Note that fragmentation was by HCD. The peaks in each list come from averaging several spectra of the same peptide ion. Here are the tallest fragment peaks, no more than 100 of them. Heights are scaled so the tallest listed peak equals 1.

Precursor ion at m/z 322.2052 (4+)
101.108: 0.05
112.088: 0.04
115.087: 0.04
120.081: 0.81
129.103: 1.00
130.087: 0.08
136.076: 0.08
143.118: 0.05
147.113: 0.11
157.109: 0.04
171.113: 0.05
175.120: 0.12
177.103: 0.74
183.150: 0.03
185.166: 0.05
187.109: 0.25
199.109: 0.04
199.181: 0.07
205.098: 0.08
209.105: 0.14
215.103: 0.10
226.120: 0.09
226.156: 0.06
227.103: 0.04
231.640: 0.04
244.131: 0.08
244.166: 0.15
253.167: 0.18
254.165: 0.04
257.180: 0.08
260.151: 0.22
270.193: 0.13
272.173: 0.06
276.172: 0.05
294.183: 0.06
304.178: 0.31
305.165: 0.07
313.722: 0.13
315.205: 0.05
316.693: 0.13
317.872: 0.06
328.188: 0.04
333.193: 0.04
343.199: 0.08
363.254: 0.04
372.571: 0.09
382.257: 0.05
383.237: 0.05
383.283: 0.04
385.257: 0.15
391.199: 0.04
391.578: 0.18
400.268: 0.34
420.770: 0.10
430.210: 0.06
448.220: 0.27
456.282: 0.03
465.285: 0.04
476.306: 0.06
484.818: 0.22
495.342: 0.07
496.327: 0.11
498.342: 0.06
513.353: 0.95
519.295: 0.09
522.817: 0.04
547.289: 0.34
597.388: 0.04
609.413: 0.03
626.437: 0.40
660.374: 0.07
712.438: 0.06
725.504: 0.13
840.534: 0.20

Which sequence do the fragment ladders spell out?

Precursor m/z 322.2052, charge 4+, neutral mass 1284.792 Da.

Starting from water plus a proton (19.018), the y series reads from the C-terminus:
y1 147.113: +128.095 = K
y2 244.166: +97.053 = P
y3 400.268: +156.102 = R
y4 513.353: +113.085 = L/I
y5 626.437: +113.084 = L/I
y6 725.504: +99.067 = V
y7 840.534: +115.030 = D
Final y -> MH+: 445.26 = a gap that this step does not resolve

b ladder as read from the N-terminus, with a proton (1.007) as the base:
b2 171.113: +170.106 = tentatively A + V, or G + L/I, order unknown
b 660.374: +489.261 = a gap that this step does not resolve

Given the precursor mass, the b ion at 171.113 and the y ion at 840.534 break bonds that are 275.16 apart: tentatively F + K, order unknown

The steps fix [170.106][275.16]DVLLRPK, where a mass stands for residues that they leave open. Read L as L or I.

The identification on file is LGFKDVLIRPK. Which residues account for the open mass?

LG accounts for the 170.106 gap (calc. 170.106).
FK accounts for the 275.16 gap (calc. 275.163).
The whole peptide comes to 1284.792 Da, against 1284.792 measured.

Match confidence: almost certain, 99%
Assignments:
101.108,Imm-K
112.088,Imm-R-NH3
120.081,Imm-F
129.103,y1-H2O
130.087,y1-NH3
143.118,a2
147.113,y1
171.113,b2
177.103,int(GF-CO)
187.109,int(DV-CO)
205.098,int(GF)
215.103,int(DV)
226.156,y2-H2O
244.131,int(KD)
244.166,y2
254.165,int(RP)
257.180,y4^2
270.193,int(IR)
276.172,int(FK)
313.722,y5^2
328.188,int(DVL)
333.193,int(GFK)
343.199,int(KDV)
363.254,y6^2
372.571,y9^3
382.257,y3-H2O
383.237,y3-NH3
383.283,int(LIR)
391.199,int(FKD)
391.578,y10^3
400.268,y3
420.770,y7^2
448.220,int(GFKD)
456.282,int(KDVL)
476.306,y8-NH3^2
484.818,y8^2
495.342,y4-H2O
496.327,y4-NH3
513.353,y4
609.413,y5-NH3
626.437,y5
660.374,b6
725.504,y6
840.534,y7